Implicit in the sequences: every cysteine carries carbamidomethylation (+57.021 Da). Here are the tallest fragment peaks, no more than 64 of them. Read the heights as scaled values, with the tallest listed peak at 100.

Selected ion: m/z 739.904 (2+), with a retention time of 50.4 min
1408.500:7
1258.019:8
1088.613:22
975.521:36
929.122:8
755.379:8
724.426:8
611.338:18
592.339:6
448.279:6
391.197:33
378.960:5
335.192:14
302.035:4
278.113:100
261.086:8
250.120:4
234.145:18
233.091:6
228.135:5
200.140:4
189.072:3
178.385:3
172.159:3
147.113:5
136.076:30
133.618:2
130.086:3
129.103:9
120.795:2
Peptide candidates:
  YNIINHIYLTSK, probability 99%
Modified residues: none
Calculated mass: 1477.7929 Da
Bonds covered: 9 of 11
Neutral mass: 1477.793 Da
Matched peaks:
129.103 → y1-H2O
130.086 → y1-NH3
136.076 → imm. Y
147.113 → y1
200.140 → int(NI-CO)
228.135 → int(NI)
234.145 → y2
250.120 → a2
261.086 → b2-NH3
278.113 → b2
335.192 → y3
391.197 → b3
448.279 → y4
592.339 → y10-H2O 2+
611.338 → y5
724.426 → y6
755.379 → b6
975.521 → y8
1088.613 → y9

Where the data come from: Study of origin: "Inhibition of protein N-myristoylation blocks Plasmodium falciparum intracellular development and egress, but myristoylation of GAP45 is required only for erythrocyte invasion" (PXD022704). Source organism: Plasmodium falciparum 3D7. Sample conditions: strain: 3D7; material: schizont-stage parasites (saponin-lysed infected erythrocytes); treatment: vehicle (DMSO); time: 11 hours labelling, 34 to 45 hours post-invasion; medium: RPMI 1640 with Albumax II; extract: YnMyr-labelled proteins, neutravidin enriched. The proteins were cleaved with trypsin. Instrument = Q Exactive.